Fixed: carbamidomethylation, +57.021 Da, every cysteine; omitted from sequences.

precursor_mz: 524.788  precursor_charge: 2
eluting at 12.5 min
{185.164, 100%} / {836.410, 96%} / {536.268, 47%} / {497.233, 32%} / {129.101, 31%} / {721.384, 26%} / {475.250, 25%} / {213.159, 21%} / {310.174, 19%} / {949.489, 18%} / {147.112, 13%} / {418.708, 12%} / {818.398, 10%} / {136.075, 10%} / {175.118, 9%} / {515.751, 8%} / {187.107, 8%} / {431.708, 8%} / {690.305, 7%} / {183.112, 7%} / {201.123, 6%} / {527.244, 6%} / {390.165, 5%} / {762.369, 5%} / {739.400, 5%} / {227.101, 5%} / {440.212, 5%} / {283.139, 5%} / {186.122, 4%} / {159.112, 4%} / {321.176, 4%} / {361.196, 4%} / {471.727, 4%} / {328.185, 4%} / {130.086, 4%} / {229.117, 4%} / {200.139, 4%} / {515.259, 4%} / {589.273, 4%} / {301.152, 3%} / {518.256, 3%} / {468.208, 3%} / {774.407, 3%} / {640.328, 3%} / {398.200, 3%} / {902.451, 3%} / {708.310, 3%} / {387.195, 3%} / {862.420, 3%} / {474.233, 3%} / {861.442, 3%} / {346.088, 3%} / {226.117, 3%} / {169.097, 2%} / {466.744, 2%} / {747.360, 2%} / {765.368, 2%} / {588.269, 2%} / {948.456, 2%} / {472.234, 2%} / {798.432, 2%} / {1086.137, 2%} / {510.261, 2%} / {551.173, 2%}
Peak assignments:
- y1, 147.112
- y2, 310.174
- y4, 536.268
- y6, 721.384
- y6^2+, 361.196
- y7, 836.410
- y7^2+, 418.708
- y8, 949.489
- y8^2+, 475.250
- b2, 213.159
- b3, 328.185
- b7, 739.400
- b8, 902.451
- y1-H2O, 129.101
- y1-NH3, 130.086
- y4-H2O, 518.256
- y7-H2O, 818.398
- a2, 185.164
- int(GK), 186.122
- int(ID-CO), 201.123
- int(PE), 227.101
- int(ID), 229.117
- int(PEY), 390.165
- int(DGKP), 398.200
- Y immonium, 136.075
Proposed sequence: VIDGKPEYK
Assignment confidence: 0.99
Molecular formula: C48H77N11O15; Explained intensity: 73%; Species: Caenorhabditis elegans; Order taken from the database: G4-K5, P6-E7

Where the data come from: Sample from Caenorhabditis elegans. Recorded for this sample: material: embryos; treatment: heat stress (26 °C); extract: GFP-Trap immunoprecipitation. Protease: trypsin. Which instrument and fragmentation? Orbitrap Exploris 480 and HCD.